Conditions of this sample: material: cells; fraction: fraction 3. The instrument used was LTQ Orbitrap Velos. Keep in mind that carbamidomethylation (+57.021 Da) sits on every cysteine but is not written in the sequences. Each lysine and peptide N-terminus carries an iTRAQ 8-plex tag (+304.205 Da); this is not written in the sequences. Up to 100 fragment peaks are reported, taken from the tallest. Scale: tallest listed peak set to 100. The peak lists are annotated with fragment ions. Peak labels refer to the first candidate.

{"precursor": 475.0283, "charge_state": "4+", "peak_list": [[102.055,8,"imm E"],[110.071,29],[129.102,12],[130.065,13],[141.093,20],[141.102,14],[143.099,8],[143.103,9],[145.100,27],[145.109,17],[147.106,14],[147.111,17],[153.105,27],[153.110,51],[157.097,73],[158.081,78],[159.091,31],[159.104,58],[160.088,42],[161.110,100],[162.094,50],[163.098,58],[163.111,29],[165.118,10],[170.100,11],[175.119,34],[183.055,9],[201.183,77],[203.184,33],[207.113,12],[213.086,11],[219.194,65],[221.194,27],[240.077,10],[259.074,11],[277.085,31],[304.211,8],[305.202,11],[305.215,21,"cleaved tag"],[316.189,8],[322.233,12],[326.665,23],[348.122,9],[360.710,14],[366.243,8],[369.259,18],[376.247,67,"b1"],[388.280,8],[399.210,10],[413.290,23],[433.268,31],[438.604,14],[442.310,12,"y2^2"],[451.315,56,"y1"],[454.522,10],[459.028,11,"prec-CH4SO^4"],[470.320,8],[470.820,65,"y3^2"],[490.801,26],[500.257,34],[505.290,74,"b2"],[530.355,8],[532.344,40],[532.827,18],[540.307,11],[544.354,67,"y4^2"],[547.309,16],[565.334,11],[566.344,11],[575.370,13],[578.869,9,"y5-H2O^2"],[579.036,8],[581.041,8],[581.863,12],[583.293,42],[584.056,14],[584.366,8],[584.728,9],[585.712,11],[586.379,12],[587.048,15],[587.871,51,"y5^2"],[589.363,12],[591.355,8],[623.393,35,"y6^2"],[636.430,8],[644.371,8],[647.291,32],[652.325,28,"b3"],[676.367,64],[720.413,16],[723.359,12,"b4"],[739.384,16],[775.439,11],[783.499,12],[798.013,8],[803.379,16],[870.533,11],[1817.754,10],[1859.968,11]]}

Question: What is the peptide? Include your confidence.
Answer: AEM(+15.99)ASFGKK 99%

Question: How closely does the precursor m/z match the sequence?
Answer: Theoretical m/z 475.0300; mass error -3.5 ppm.